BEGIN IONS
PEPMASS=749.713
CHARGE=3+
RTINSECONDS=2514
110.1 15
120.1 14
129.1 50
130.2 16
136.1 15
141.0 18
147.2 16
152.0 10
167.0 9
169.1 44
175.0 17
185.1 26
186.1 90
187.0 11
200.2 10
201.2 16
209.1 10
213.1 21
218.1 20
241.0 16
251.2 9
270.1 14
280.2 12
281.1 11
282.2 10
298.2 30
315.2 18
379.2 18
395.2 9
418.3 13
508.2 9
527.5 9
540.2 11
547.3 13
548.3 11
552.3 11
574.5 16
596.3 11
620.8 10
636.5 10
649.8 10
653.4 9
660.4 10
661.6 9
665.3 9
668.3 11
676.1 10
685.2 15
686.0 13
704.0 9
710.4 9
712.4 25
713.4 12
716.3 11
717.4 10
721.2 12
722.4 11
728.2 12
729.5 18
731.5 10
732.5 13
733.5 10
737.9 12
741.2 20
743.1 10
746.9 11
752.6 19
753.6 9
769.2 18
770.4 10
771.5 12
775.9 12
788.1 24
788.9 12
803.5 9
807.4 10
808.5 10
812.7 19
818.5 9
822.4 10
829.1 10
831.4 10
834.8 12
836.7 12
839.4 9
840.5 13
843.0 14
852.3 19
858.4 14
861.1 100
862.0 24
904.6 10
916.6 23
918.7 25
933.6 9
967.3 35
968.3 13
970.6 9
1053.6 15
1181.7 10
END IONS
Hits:
1. GQEPDPSLLEQHKQLEAEAK [very high, 99%]
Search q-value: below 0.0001 | Source protein: Pre-B-cell leukemia transcription factor-interacting protein 1 (Pbxip1, Q3TVI8) | Location: 373-392 | Order not fixed by the main ion series: G1-Q2, L9-E10, K13-Q14, A17-E18
Peak annotations: 861.1: y15++; 186.1: b2; 129.1: y1-H2O; 169.1: b2-NH3; 967.3: y17++; 918.7: y16++; 712.4: y12++; 916.6: y8; 218.1: y2; 812.7: y14++; 315.2: b3; 769.2: y13++; 147.2: y1; 110.1: immonium H; 1053.6: y9; 418.3: y4; 547.3: y5; 660.4: y6; 1181.7: y10

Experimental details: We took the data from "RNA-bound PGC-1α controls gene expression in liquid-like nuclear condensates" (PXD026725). The sample was sourced from Mus musculus. Proteolysis: trypsin. Fragment masses are of low resolution, good to about 0.5 m/z.